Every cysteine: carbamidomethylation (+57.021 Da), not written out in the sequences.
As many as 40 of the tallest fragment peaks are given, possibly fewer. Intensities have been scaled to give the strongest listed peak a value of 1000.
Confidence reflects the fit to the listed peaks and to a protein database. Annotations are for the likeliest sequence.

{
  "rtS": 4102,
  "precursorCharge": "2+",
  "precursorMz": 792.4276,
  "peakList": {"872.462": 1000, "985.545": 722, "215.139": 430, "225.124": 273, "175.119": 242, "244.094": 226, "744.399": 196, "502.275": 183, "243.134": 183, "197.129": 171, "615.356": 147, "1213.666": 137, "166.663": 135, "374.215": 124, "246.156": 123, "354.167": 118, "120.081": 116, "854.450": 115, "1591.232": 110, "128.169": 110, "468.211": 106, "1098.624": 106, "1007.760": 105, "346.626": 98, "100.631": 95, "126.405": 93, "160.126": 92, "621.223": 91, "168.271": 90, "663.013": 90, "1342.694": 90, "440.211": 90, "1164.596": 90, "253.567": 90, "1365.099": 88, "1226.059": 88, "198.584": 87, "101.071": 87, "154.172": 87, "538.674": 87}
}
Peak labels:
mz,ion
175.119,y1
246.156,y2
374.215,y3
502.275,y4
615.356,y5
744.399,y6
872.462,y7
985.545,y8
1098.624,y9
1213.666,y10
243.134,b2
854.450,y7-18
225.124,b2-18
354.167,b3-17
468.211,b4-18
215.139,a2
244.094,internal-QN(deam)
101.071,Q immonium
Rank 1: ELQN(deam)LIQELQQAR (very likely); or ELQ(deam)NLIQELQQAR (long shot)
The site of the modification is ambiguous.
Formula: C67H114N20O24
Calculated mass: 1582.8315 Da
Cleavages seen: 11 of 12
Taxon: Homo sapiens
Measured neutral mass: 1582.841 Da
Residues the ladder does not order: E1-L2

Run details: Source organism: Homo sapiens. Experimental condition: clinical group: histologically normal; time: adult; material: kidney; extract: basic reversed-phase peptide fractionation; method: basic reversed-phase fractionation, LTQ Orbitrap Velos; fraction: 19. Digestion protease: trypsin. Fragmentation method: HCD.